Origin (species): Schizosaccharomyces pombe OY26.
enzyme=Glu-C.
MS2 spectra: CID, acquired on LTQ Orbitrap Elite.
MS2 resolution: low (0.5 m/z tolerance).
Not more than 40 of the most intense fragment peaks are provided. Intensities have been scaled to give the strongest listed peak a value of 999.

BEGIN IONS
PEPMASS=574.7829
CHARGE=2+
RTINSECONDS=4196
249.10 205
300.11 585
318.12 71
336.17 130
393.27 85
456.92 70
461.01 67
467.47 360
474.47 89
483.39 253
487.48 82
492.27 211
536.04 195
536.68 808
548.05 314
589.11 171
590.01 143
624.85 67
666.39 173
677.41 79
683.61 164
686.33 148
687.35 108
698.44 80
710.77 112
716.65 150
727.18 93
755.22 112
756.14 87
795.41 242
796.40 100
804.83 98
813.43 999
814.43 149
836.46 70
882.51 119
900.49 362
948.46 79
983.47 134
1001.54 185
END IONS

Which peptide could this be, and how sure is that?
SLLHNTFSTE (0.99)

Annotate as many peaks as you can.
249.10 y2 | 318.12 y3-18 | 336.17 y3 | 666.39 b6 | 698.44 y6 | 795.41 b7-18 | 813.43 b7 | 814.43 b7 iso1 | 882.51 b8-18 | 900.49 b8 | 948.46 y8 | 983.47 b9-18 | 1001.54 b9

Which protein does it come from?
Ornithine aminotransferase car2 (car2, Q9P7L5), residues 5 to 14.

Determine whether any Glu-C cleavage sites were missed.
Missed cleavages: none.